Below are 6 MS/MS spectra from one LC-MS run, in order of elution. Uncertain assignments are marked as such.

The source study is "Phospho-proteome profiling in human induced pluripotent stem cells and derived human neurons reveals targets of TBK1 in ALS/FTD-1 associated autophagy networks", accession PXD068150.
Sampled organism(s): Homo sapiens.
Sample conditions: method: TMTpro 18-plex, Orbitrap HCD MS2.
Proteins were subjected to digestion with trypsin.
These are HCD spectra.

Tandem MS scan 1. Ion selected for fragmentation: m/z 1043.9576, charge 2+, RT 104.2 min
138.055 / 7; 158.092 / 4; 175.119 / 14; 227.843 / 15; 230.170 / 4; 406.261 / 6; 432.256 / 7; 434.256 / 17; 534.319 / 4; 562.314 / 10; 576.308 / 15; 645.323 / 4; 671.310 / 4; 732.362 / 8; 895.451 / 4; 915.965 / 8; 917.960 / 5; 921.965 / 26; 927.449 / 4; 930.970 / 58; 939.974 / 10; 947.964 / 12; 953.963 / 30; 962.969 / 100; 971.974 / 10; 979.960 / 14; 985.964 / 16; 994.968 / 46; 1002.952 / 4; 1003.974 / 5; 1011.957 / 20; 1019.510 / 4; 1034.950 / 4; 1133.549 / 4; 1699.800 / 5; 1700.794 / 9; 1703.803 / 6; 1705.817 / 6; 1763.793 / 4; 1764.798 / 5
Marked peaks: 158.092 -> y1-NH3, 175.119 -> y1, 406.261 -> a1, 432.256 -> y4, 434.256 -> b1, 534.319 -> a2, 562.314 -> b2, 576.308 -> y6, 645.323 -> y7-H3PO4, 732.362 -> y8-H3PO4, 994.968 -> precursor-H3PO4^2, 1011.957 -> precursor-CH4SO^2, 1019.510 -> y11-H3PO4, 1034.950 -> precursor-H2O^2, 1133.549 -> y12-H3PO4
Best hit: (tmtpro)-EQM(ox)M(ox)NSSISS(ph)GSGSLR
Assignment confidence: 0.80
Close rivals: (tmtpro)-EQM(ox)M(ox)NSSIS(ph)SGSGSLR [0.10]

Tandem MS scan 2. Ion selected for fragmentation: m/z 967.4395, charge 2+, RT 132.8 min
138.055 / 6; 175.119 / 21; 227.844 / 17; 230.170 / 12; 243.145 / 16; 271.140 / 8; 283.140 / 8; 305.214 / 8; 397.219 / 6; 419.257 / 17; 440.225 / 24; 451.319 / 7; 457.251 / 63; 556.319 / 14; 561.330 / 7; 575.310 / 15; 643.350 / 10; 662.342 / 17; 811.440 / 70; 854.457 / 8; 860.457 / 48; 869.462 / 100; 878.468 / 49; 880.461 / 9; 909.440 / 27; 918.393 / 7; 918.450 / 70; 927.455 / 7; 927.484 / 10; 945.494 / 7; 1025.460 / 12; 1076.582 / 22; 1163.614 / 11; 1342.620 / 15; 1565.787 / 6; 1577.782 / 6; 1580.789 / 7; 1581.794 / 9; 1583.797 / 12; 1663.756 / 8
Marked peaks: 175.119 -> y1, 283.140 -> int(PGQ), 305.214 -> cleaved tag, 397.219 -> y8-H2O^2, 419.257 -> b1, 440.225 -> y4-NH3, 457.251 -> y4, 556.319 -> y5, 575.310 -> b3-H3PO4, 643.350 -> y6, 662.342 -> b4-H3PO4, 811.440 -> y8, 880.461 -> y9-H3PO4, 918.450 -> precursor-H3PO4^2, 1025.460 -> b7-H3PO4, 1076.582 -> y11-H3PO4, 1163.614 -> y12-H3PO4
Best hit: (tmtpro)-NSS(ph)SPVS(ph)PASVPGQR
Assignment confidence: 0.70
Close rivals: (tmtpro)-NS(ph)SSPVS(ph)PASVPGQR [0.25]

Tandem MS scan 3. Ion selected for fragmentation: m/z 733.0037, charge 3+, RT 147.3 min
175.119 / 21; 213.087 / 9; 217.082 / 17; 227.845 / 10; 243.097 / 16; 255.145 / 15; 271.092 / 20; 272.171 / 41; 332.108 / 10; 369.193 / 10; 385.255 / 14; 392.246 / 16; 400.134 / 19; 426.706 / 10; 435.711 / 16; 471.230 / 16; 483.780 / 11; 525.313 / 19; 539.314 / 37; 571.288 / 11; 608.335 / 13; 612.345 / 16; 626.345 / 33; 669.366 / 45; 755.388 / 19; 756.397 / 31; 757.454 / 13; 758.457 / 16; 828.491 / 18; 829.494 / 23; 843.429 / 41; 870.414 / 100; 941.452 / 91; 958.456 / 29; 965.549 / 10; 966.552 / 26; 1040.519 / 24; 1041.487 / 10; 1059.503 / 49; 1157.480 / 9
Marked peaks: 175.119 -> y1, 217.082 -> int(SE), 255.145 -> y2-NH3, 272.171 -> y2, 332.108 -> int(SED), 385.255 -> y3, 392.246 -> b1, 525.313 -> y5-H3PO4, 539.314 -> b2, 608.335 -> b3-H2O, 612.345 -> y6-H3PO4, 626.345 -> b3, 669.366 -> y7-H3PO4, 755.388 -> b4, 756.397 -> y8-H3PO4, 843.429 -> y9-H3PO4, 870.414 -> b5, 941.452 -> b6, 958.456 -> y10-H3PO4, 1040.519 -> b7, 1059.503 -> y11-H3PO4, 1157.480 -> y11
Best hit: (tmtpro)-SFSEDAVTDSSGSGT(ph)LPR
Assignment confidence: 0.90
Close rivals: (tmtpro)-SFSEDAVTDSSGS(ph)GTLPR [0.10]

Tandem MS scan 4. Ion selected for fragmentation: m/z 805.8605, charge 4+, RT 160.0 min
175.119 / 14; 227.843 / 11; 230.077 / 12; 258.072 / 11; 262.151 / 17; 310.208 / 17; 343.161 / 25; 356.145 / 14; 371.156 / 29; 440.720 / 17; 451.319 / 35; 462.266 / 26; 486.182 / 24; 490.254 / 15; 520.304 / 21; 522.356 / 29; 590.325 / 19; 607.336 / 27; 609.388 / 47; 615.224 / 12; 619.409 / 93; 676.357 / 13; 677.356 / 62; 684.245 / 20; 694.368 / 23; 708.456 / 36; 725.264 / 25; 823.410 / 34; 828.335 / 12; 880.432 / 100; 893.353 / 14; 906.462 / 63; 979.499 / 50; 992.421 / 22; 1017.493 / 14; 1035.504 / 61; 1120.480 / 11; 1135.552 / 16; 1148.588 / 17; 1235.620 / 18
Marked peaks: 175.119 -> y1, 262.151 -> y2, 462.266 -> y4, 520.304 -> b2, 590.325 -> y5, 607.336 -> b3, 676.357 -> b4-H2O, 677.356 -> y6, 694.368 -> b4, 823.410 -> b5, 880.432 -> b6, 906.462 -> y8, 979.499 -> b7, 1017.493 -> y9-H2O, 1035.504 -> y9, 1135.552 -> b9-H3PO4, 1148.588 -> y10, 1235.620 -> y11
Best hit: (tmtpro)-SQSSEGVSS(ph)LSSS(ph)PSNSLETQSQSLSR
Assignment confidence: 0.15
Close rivals: (tmtpro)-SQSSEGVSSLS(ph)SS(ph)PSNSLETQSQSLSR [0.15]; (tmtpro)-SQSSEGVSSLSS(ph)S(ph)PSNSLETQSQSLSR [0.10]; (tmtpro)-SQSSEGVSSLSSS(ph)PS(ph)NSLETQSQSLSR [0.10]

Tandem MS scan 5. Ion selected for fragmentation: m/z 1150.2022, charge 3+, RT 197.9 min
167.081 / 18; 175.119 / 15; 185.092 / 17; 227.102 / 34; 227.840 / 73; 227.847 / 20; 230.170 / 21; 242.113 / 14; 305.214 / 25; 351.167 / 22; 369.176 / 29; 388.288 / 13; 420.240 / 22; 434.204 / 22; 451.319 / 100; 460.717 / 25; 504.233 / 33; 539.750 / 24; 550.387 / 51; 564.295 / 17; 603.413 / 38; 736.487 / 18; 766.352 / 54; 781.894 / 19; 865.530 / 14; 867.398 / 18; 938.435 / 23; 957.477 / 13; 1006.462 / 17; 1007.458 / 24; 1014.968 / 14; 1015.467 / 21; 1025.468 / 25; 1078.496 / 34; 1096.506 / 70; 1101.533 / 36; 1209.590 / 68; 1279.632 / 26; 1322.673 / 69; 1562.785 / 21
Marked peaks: 167.081 -> int(PS-H2O), 185.092 -> int(PS), 305.214 -> cleaved tag, 420.240 -> b1, 451.319 -> y1, 550.387 -> y2, 564.295 -> b3, 736.487 -> y4, 766.352 -> b5, 781.894 -> y12-H3PO4^2, 865.530 -> y5, 867.398 -> b6, 938.435 -> b7, 1007.458 -> b8-H2O, 1014.968 -> y16-H3PO4^2, 1015.467 -> y16-H3PO4^2 iso1, 1025.468 -> b8, 1078.496 -> b9-H2O, 1096.506 -> b9, 1209.590 -> b10, 1279.632 -> y9-H3PO4, 1322.673 -> b11, 1562.785 -> y12-H3PO4
Best hit: (tmtpro)-DSGSDTASAIIPSTT(ph)PSVDS(ph)DDESVVK(tmtpro)
Assignment confidence: 0.55
Close rivals: (tmtpro)-DSGSDTASAIIPS(ph)TTPSVDS(ph)DDESVVK(tmtpro) [0.20]; (tmtpro)-DSGSDTASAIIPST(ph)TPSVDS(ph)DDESVVK(tmtpro) [0.10]; (tmtpro)-DSGSDTASAIIPSTT(ph)PS(ph)VDSDDESVVK(tmtpro) [0.05]

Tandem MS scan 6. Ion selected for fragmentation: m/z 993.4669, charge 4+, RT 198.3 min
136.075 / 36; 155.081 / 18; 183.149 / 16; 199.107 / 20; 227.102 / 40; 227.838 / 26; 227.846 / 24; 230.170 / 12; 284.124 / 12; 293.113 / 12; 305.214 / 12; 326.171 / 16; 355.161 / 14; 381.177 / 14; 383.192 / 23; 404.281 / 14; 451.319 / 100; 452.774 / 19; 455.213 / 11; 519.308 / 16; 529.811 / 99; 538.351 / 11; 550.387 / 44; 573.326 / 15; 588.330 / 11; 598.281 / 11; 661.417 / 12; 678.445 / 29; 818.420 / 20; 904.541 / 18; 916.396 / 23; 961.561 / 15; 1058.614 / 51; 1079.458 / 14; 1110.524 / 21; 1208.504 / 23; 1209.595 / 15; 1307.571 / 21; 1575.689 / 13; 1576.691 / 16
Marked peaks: 136.075 -> Y immonium, 155.081 -> int(PG), 199.107 -> int(PE-CO), 227.102 -> int(PE), 284.124 -> int(GPE), 293.113 -> int(EY), 305.214 -> cleaved tag, 326.171 -> int(PEV), 355.161 -> int(QPE), 381.177 -> int(PGPE), 383.192 -> int(PLGD), 404.281 -> b1, 451.319 -> y1, 452.774 -> y5^2, 455.213 -> int(PEVE), 519.308 -> b2, 529.811 -> y7^2, 550.387 -> y2, 573.326 -> y8^2, 588.330 -> b3-H3PO4, 661.417 -> y3-NH3, 678.445 -> y3, 818.420 -> b5-H3PO4, 904.541 -> y5, 916.396 -> b5, 961.561 -> y6, 1058.614 -> y7, 1079.458 -> b6, 1110.524 -> b7-H3PO4, 1208.504 -> b7, 1209.595 -> b8-H3PO4, 1307.571 -> b8, 1575.689 -> b11-H2O, 1576.691 -> b11-H2O iso1
Best hit: (tmtpro)-VDS(ph)TEYEVASQPEVETS(ph)PLGDGASPGPEQVK(tmtpro)
Assignment confidence: 0.35
Close rivals: (tmtpro)-VDS(ph)TEYEVAS(ph)QPEVETSPLGDGASPGPEQVK(tmtpro) [0.30]; (tmtpro)-VDST(ph)EYEVASQPEVETS(ph)PLGDGASPGPEQVK(tmtpro) [0.05]; (tmtpro)-VDST(ph)EYEVAS(ph)QPEVETSPLGDGASPGPEQVK(tmtpro) [0.05]